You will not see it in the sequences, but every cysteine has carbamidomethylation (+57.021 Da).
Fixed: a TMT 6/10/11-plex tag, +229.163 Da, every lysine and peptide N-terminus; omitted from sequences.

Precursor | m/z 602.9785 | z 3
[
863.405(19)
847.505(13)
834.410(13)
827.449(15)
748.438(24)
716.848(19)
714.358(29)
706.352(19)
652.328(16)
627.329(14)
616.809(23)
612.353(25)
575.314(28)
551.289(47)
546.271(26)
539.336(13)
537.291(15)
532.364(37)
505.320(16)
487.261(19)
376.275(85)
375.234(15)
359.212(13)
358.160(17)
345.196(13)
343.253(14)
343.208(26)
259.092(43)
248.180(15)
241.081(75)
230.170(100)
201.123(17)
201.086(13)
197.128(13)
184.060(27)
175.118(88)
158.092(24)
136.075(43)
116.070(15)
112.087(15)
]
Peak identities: nothing assigned
First choice: unknown

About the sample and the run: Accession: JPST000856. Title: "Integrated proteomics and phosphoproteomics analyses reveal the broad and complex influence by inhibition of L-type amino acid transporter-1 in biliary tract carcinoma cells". organism=Homo sapiens. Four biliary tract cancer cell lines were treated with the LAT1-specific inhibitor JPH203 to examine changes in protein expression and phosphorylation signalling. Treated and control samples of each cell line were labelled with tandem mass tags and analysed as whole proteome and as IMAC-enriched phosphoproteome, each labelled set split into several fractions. Digest: trypsin. Mass spectrometer used: Q Exactive.